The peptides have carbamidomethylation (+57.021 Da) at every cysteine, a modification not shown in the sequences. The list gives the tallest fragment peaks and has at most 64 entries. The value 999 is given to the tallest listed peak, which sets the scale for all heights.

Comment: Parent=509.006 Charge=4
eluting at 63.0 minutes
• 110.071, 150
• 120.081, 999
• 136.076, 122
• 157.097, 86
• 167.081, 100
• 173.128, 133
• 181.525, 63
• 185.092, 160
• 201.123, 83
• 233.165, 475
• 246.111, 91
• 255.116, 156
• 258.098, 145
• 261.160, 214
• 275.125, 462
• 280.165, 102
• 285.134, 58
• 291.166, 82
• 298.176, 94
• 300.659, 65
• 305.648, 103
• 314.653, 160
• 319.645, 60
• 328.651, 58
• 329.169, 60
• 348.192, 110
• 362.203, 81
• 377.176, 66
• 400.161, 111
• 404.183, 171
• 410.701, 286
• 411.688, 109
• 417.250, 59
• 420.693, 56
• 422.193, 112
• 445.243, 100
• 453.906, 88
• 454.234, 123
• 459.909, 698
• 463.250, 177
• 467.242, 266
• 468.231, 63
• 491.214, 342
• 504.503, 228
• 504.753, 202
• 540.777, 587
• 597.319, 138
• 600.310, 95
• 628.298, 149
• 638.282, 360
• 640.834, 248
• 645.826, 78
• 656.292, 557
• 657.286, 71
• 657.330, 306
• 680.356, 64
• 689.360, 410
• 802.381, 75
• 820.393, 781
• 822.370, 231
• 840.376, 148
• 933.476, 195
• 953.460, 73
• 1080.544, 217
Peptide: HHFSFPSIFIYGHTASGK (almost certain, 99%)
Modifications: none; Molecular formula: C97H133N25O24; Monoisotopic mass: 2031.9955 Da; Explained intensity: 92%; Source protein: Origin recognition complex subunit 5 (ORC5, O43913); Organism: Homo sapiens
Matched peaks: 291.166 (y3 +SGK), 362.203 (y4 +A), 463.250 (y5 +T), 600.310 (y6 +H), 300.659 (y6(2+)), 657.330 (y7 +G), 329.169 (y7(2+)), 820.393 (y8 +Y), 410.701 (y8(2+)), 933.476 (y9 +I), 467.242 (y9(2+)), 1080.544 (y10 +F), 540.777 (y10(2+)), 597.319 (y11(2+) +I), 640.834 (y12(2+) +S), 689.360 (y13(2+) +P), 459.909 (y13(3+)), 275.125 (b2 +HH), 422.193 (b3 +F), 255.116 (b4(2+) +S), 656.292 (b5 +F), 328.651 (b5(2+)), 377.176 (b6(2+) +P), 840.376 (b7 +S), 420.693 (b7(2+)), 953.460 (b8 +I), 445.243 (y5-H2O), 802.381 (y8-H2O), 680.356 (y13-H2O(2+)), 404.183 (b3-H2O), 491.214 (b4-H2O), 246.111 (b4-H2O(2+)), 638.282 (b5-H2O), 319.645 (b5-H2O(2+)), 822.370 (b7-H2O), 411.688 (b7-H2O(2+)), 468.231 (b8-H2O(2+)), 628.298 (a5), 504.503 (p-H2O(4+)), 504.753 (p-NH3(4+)), 157.097 (int. PS-CO), 167.081 (int. PS-H2O), 173.128 (int. SI-CO), 185.092 (int. PS), 201.123 (int. SI), 233.165 (int. IF-CO), 261.160 (int. IF), 280.165 (int. PSI-H2O), 285.134 (int. HF), 298.176 (int. PSI), 348.192 (int. SIF), 110.071 (immonium H), 120.081 (immonium F), 136.076 (immonium Y)

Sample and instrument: The sample was obtained from Homo sapiens. Sample details: strain: K562; material: whole cells; treatment: in vivo crosslinking with DSBSO; dose: 2 mM DSBSO; extract: DBCO bead affinity enrichment of crosslinked peptides, size exclusion fractionation; fraction: SEC fraction 9. The peptides result from digestion with trypsin. Recorded with HCD fragmentation (instrument: Orbitrap Eclipse).